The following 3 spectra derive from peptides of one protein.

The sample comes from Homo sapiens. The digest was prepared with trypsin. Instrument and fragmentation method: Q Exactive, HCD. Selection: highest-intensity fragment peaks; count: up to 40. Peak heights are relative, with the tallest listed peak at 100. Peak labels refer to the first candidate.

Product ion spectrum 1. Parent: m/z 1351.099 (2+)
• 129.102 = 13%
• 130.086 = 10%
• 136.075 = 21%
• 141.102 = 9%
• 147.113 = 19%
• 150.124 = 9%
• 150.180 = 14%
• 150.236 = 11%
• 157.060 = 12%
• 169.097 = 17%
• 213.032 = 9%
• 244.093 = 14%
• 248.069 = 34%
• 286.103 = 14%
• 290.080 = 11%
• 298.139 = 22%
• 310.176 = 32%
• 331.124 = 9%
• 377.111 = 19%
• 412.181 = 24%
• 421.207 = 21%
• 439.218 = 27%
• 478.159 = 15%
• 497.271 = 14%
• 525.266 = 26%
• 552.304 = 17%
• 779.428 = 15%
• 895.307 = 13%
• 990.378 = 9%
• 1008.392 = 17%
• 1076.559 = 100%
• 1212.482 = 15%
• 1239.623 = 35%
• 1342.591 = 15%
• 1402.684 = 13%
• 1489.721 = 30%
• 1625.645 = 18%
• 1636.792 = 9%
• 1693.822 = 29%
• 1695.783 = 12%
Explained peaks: 147.113 = y(1) +K, 310.176 = y(2) +Y, 439.218 = y(3) +E, 552.304 = y(4) +I, 779.428 = y(6) +NL, 1076.559 = y(9) +PAE, 1239.623 = y(10) +Y, 1402.684 = y(11) +Y, 1489.721 = y(12) +S, 1636.792 = y(13) +F, 1693.822 = y(14) +G, 248.069 = b(2) +SC(+57.02), 377.111 = b(3) +E, 478.159 = b(4) +T, 895.307 = b(8), 1008.392 = b(9) +L, 1212.482 = b(11) +GF, 1625.645 = b(14) +SYY, 129.102 = y(1)-H2O, 130.086 = y(1)-NH3, 421.207 = y(3)-H2O, 990.378 = b(9)-H2O, 1342.591 = p-NH3++, 141.102 = internal PA-CO, 169.097 = internal PA, 244.093 = internal QD, 290.080 = internal C(+57.02)E, 298.139 = internal PAE, 331.124 = internal SQD, 412.181 = internal PAEN, 525.266 = internal PAENL, 136.075 = Y immonium
Assignment: SC(+57.02)ETSSQDLGFSYYPAENLIEYK
Certainty: very high, 99%
Close rivals: none found

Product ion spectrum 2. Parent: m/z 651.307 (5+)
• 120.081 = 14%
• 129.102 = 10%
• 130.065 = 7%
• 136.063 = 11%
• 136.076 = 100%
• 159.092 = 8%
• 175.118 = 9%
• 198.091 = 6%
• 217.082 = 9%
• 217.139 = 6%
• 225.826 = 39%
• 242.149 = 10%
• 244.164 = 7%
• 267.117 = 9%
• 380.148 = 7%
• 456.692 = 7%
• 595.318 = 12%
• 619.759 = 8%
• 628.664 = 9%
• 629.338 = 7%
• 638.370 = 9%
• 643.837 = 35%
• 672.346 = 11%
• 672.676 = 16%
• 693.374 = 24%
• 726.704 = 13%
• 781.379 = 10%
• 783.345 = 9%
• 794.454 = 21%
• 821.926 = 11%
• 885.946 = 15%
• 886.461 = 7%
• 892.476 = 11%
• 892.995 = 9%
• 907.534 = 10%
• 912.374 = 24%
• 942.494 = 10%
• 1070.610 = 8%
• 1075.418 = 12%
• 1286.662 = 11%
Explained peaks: 175.118 = y(1) +R, 638.370 = y(5), 794.454 = y(7) +GV, 907.534 = y(8) +L, 1070.610 = y(9) +Y, 1286.662 = y(11) +SE, 643.837 = y(11)++, 693.374 = y(12)++ +V, 821.926 = y(14)++ +EQ, 885.946 = y(15)++ +Q, 942.494 = y(16)++ +L, 628.664 = y(16)+++, 672.346 = y(17)+++ +M, 726.704 = y(18)+++ +Y, 783.345 = b(7), 912.374 = b(8) +E, 1075.418 = b(9) +Y, 217.082 = internal SE, 242.149 = internal LQ, 120.081 = F immonium, 136.076 = Y immonium, 159.092 = W immonium, 672.676 = y(17)+++ 13C
Assignment: WPPDETGEYYMLQEQVSEYLGVTSFKR
Certainty: very high, 99%
Close rivals: none found

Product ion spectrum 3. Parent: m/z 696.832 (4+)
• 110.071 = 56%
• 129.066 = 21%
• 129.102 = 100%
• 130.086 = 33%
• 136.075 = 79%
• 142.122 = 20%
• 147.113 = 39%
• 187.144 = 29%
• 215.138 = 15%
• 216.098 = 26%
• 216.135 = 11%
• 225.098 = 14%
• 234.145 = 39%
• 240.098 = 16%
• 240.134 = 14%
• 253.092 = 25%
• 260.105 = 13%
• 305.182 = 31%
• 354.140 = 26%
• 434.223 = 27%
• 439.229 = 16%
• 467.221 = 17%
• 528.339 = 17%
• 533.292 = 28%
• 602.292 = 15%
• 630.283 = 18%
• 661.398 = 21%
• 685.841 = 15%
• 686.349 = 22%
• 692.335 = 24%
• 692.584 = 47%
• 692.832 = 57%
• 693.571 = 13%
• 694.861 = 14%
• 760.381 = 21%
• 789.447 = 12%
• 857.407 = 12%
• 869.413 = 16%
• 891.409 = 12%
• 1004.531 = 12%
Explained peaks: 147.113 = y(1) +K, 234.145 = y(2) +S, 305.182 = y(3) +A, 434.223 = y(4) +E, 533.292 = y(5) +V, 661.398 = y(6) +K, 789.447 = y(7) +Q, 1004.531 = y(9) +NT, 694.861 = y(12)++ +QQQ, 760.381 = y(13)++ +M, 857.407 = y(21)+++, 215.138 = b(2) +IT, 467.221 = b(4) +DH, 630.283 = b(5) +Y, 129.102 = y(1)-H2O, 130.086 = y(1)-NH3, 216.135 = y(2)-H2O, 686.349 = y(12)-NH3++, 869.413 = b(7)-H2O, 187.144 = a(2), 439.229 = a(4), 602.292 = a(5), 692.335 = p-H2O++++, 692.584 = p-NH3++++, 216.098 = internal SQ, 225.098 = internal DH-CO, 253.092 = internal DH, 260.105 = internal QM, 354.140 = internal TDH, 110.071 = H immonium, 136.075 = Y immonium, 692.832 = p-NH3++++ 13C
Assignment: ITDHYKEYSQMQQQNTQKVEASK
Certainty: very high, 99%
Close rivals: none found

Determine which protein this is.
PHD finger protein 10 (PHF10, Q8WUB8).

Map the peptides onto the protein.
SCETSSQDLGFSYYPAENLIEYK (56-78), WPPDETGEYYMLQEQVSEYLGVTSFKR (79-105), ITDHYKEYSQMQQQNTQKVEASK (173-195).

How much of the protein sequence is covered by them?
Coverage 15% (73/498 residues).